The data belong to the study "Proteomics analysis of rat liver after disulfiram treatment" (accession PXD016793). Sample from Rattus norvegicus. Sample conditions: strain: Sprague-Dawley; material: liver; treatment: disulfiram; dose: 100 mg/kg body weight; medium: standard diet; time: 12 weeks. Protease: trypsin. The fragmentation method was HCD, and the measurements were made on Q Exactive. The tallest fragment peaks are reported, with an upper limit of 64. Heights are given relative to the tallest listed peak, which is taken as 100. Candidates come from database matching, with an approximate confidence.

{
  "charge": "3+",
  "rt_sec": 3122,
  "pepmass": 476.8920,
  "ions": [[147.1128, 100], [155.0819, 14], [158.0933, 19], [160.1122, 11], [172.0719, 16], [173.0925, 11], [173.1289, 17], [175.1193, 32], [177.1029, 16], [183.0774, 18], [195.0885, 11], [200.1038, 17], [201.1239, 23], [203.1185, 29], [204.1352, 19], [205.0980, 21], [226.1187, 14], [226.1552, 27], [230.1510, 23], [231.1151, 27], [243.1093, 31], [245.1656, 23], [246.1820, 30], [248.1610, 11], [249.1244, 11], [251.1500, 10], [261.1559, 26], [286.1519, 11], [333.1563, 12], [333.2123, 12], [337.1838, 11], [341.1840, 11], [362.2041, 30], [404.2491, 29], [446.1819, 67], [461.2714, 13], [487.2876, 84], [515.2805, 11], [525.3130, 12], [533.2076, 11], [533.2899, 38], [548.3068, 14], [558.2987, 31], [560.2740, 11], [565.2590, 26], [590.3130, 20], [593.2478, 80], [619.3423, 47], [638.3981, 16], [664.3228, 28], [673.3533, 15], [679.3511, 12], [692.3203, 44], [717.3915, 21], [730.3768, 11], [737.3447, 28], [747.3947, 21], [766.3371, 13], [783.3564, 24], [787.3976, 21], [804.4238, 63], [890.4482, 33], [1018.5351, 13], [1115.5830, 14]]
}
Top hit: RC[Carbamidomethyl]EFVM[Oxidation]EVTNK 99%
Modifications: carbamidomethylation on C2 and oxidation on M6; Share of listed intensity explained: 31%; Cleavages seen: 8 of 10; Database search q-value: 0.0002; From protein: UTP--glucose-1-phosphate uridylyltransferase (Ugp2, A0A9K3Y8H8); Position in protein: 275-285; Species: Rattus norvegicus; Residues the ladder does not order: R1-E3
Ions assigned:
- y1, 147.1128
- y2, 261.1559
- y3, 362.2041
- y4, 461.2714
- y5, 590.3130
- y6, 737.3447
- b3, 446.1819
- b4, 593.2478
- b5, 692.3203
- y3-NH3 2+, 173.0925
- y6-CH4SO, 673.3533
- a4, 565.2590
- a5, 664.3228
Further peaks fit a co-eluting peptide: AGNAPKDEIESAVK, charge 3, m/z 476.92; its peaks: b3 243.1093, y2 246.1820, y4 404.2491, y5 533.2899, y8 890.4482, y9 1018.5351